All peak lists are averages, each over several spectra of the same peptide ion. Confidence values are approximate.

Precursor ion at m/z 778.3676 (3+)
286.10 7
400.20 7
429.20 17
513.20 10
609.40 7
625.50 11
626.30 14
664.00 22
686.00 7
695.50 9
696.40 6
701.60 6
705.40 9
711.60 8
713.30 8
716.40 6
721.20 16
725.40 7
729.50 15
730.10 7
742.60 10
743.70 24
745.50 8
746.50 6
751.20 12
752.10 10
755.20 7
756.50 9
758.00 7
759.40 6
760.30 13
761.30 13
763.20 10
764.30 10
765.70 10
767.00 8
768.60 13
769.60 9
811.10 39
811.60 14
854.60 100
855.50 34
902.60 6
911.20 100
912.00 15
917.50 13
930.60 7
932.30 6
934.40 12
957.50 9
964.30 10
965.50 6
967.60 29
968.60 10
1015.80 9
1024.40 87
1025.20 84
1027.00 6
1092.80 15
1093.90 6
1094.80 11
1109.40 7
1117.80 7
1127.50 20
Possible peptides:
- VWNLLSYMGEHAFC(cam)PSFFK (almost certain)
Calculated monoisotopic mass: 2332.0809 Da
Intensity explained: 46%
Source protein: UDP-glucuronosyltransferase 1A7 (Ugt1a7, Q64633)
Residues: 208-226
Taxon: Rattus norvegicus
Residues whose order the peaks leave open: G9-A12, F13-C14, P15-K19
Peak annotations:
286.10 7 b2
400.20 7 b3
429.20 17 none
513.20 10 b4
609.40 7 b5-NH3
625.50 11 y5
626.30 14 b5
664.00 22 y11^2
686.00 7 none
695.50 9 none
696.40 6 none
701.60 6 b12^2
705.40 9 none
711.60 8 none
713.30 8 b6
716.40 6 none
721.20 16 none
725.40 7 none
729.50 15 y12^2
730.10 7 none
742.60 10 none
743.70 24 none
745.50 8 y18^3
746.50 6 none
751.20 12 none
752.10 10 none
755.20 7 none
756.50 9 none
758.00 7 none
759.40 6 none
760.30 13 none
761.30 13 none
763.20 10 none
764.30 10 none
765.70 10 none
767.00 8 none
768.60 13 none
769.60 9 none
811.10 39 y13^2
811.60 14 none
854.60 100 y14^2
855.50 34 none
902.60 6 none
911.20 100 y15^2
912.00 15 none
917.50 13 none
930.60 7 none
932.30 6 y7
934.40 12 none
957.50 9 none
964.30 10 none
965.50 6 none
967.60 29 y16^2
968.60 10 none
1015.80 9 none
1024.40 87 y17^2
1025.20 84 none
1027.00 6 none
1092.80 15 none
1093.90 6 none
1094.80 11 none
1109.40 7 none
1117.80 7 y18^2
1127.50 20 none

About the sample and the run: The biological material was derived from Rattus norvegicus. Ion dissociation was performed by CID. MS2 resolution: low (0.5 m/z tolerance).